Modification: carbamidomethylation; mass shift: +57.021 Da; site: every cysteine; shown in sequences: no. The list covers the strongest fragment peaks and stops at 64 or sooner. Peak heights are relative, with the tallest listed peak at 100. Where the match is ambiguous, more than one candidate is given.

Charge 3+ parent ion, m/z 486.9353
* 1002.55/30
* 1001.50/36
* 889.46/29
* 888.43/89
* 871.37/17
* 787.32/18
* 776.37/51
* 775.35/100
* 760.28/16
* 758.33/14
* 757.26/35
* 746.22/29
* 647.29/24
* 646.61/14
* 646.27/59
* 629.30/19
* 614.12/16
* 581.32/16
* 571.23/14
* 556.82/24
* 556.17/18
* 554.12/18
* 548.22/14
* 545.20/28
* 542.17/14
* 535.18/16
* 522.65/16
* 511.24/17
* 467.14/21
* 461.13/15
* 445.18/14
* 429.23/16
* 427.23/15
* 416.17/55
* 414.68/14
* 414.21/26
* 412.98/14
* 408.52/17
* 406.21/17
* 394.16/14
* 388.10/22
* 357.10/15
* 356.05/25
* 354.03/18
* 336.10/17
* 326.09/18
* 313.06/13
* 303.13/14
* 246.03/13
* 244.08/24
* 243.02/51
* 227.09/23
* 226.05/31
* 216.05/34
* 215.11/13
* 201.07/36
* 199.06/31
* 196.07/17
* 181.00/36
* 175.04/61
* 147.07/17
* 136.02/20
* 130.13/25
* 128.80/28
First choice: SQNQLLETELKR
P(correct): 99%
PTMs: none; Calculated monoisotopic mass: 1457.7838 Da; Matched intensity: 41%; Bond coverage: 9 of 11; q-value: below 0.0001; Protein match: Phytanoyl-CoA dioxygenase (Tery_3969, Q10XN0); Residues whose order the peaks leave open: S1-Q2, N3-Q4
Fragment ions: 175.04 -> y1, 216.05 -> b2, 303.13 -> y2, 313.06 -> b3-NH3, 388.10 -> y6 2+, 416.17 -> y3, 445.18 -> y7 2+, 522.65 -> b9 2+, 545.20 -> y4, 571.23 -> b5, 629.30 -> y5-NH3, 646.27 -> y5, 775.35 -> y6, 776.37 -> y6 iso1, 871.37 -> y7-NH3, 888.43 -> y7, 889.46 -> y7 iso1, 1001.50 -> y8

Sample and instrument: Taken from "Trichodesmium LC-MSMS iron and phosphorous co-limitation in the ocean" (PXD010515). The sample originates from Trichodesmium erythraeum IMS101. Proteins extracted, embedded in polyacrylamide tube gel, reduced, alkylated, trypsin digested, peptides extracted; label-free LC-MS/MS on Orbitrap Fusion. Digested with trypsin. Tandem mass spectra were obtained on Orbitrap Fusion. MS2 resolution: low (0.5 m/z tolerance).